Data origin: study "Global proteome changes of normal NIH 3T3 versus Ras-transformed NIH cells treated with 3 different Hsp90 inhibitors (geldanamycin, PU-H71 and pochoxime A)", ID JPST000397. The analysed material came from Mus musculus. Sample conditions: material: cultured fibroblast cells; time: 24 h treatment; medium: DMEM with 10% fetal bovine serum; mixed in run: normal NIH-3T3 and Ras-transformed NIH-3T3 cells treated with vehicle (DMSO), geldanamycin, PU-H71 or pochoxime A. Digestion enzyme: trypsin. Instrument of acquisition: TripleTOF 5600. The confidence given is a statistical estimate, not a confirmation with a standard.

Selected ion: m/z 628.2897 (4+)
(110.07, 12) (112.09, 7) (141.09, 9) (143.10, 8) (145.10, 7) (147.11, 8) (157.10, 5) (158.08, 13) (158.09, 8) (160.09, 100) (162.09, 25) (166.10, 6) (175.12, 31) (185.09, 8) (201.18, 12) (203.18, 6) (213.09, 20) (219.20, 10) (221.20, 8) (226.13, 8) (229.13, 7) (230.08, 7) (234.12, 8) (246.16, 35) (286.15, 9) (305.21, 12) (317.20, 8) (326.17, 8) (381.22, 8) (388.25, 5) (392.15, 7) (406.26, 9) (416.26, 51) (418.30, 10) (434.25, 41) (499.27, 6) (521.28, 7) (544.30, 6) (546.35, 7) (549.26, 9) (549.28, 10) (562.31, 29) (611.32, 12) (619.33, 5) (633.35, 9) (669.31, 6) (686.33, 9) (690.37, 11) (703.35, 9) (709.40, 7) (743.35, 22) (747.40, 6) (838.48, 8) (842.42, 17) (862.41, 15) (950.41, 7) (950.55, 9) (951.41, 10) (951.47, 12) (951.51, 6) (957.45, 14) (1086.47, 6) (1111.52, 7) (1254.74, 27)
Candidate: (itraq8)-EQAGGDATENFEDVGHSTDAR
Estimated confidence: 0.99
Modified residues: an iTRAQ 8-plex tag on the N-terminus; Molecular formula: C95[13C]7H156N31[15N]O42; Precursor mass error: +1.5 ppm; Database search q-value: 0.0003; Protein: Cytochrome b5 (Cyb5a, P56395); Location: 53-73; Protein's organism: Mus musculus; Precursor neutral mass: 2509.130 Da; Order taken from the database: A7-F11, S17-D19
Ion assignments: Imm-H = 110.07, Imm-R-17 = 112.09, y1-17 = 158.09, y1 = 175.12, y2-17 = 229.13, internal GGD = 230.08, y2 = 246.16, internal FED = 392.15, a1 = 406.26, b1 = 434.25, b2-18 = 544.30, y5 = 549.26, b2 = 562.31, b3 = 633.35, y6 = 686.33, b4 = 690.37, y7 = 743.35, b5 = 747.40, y8 = 842.42, b6 = 862.41, y9 = 957.45, y10 = 1086.47